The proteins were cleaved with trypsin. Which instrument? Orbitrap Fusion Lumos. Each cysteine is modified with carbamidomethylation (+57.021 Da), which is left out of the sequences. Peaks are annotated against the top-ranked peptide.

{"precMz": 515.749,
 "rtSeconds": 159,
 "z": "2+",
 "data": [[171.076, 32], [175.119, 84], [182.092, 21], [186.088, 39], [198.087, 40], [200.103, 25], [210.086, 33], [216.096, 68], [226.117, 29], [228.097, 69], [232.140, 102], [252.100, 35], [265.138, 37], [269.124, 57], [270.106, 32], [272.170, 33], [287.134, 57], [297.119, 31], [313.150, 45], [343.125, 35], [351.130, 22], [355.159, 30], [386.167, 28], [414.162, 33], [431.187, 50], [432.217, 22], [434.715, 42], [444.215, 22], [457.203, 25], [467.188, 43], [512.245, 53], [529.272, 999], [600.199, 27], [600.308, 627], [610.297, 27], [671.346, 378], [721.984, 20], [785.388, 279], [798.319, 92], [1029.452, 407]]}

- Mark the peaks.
  175.12 y1+ +R; 432.22 y3+ +QE; 529.27 y4+ +P; 600.31 y5+ +A; 671.35 y6+ +A; 785.39 y7+ +N; 431.19 b5+; 287.13 y2-NH3+; 512.25 y4-NH3+; 434.72 y8-H2O++; 228.10 b3-H2O+; 343.13 b4-NH3+; 414.16 b5-NH3+; 186.09 NA internal; 198.09 TN-H2O internal; 216.10 TN internal; 226.12 PQ internal; 355.16 PQE internal

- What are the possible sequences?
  {"GSTNAAPQER": "99%"}

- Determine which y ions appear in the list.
  y1, y3, y4, y5, y6 and y7.

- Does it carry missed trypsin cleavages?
  Missed cleavages: none.

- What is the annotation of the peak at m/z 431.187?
  Ion: b5+. m/z: 431.187. Corresponds to the first 5 residues (GSTNA), charge 1+.